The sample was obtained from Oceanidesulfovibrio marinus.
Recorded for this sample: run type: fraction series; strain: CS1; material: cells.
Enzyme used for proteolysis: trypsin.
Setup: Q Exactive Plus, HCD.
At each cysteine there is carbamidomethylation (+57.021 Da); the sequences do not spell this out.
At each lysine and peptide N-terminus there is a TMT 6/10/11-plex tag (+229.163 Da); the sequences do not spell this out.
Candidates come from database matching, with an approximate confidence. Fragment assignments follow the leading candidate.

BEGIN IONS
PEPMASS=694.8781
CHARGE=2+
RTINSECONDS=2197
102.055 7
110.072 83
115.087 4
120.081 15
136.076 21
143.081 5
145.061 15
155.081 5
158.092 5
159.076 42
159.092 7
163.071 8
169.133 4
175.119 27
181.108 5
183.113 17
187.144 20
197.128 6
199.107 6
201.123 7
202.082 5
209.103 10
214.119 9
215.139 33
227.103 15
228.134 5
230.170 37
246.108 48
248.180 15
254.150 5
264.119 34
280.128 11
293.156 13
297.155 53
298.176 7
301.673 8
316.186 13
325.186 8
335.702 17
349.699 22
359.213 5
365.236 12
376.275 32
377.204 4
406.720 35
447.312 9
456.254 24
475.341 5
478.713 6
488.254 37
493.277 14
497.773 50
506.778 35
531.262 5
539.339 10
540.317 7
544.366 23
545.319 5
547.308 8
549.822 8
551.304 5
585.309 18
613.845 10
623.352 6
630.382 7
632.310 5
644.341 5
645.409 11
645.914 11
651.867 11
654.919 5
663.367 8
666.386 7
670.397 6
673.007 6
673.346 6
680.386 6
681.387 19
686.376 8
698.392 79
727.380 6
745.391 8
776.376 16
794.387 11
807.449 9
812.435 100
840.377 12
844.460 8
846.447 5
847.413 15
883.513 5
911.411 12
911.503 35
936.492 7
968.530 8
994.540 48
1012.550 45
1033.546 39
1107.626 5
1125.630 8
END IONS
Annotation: 812.435 -> b_5 | 698.392 -> b_4 | 994.540 -> b_7-H2O | 246.108 -> y_3-H2O | 1012.550 -> b_7 | 230.170 -> tag ion | 488.254 -> b_2 | 911.503 -> b_6 | 264.119 -> y_3 | 585.309 -> b_3 | 145.061 -> y_2-H2O | 316.186 -> internal TIT | 163.071 -> y_2 | 1125.630 -> b_8 | 325.186 -> internal PIN | 298.176 -> internal TIT-H2O | 102.055 -> immonium E | 680.386 -> b_4-H2O | 670.397 -> a_4 | 673.346 -> y_7-H2O | 883.513 -> a_6 | 359.213 -> b_1 | 1107.626 -> b_8-H2O | 377.204 -> y_4
First choice: EEPINVTITGS 0.99
Modifications: only the fixed ones | Molecular formula: C57[13C]4H102N13[15N]O22 | Error: +1.4 ppm | Intensity explained: 35% | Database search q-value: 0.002 | Observed mass: 1387.742 Da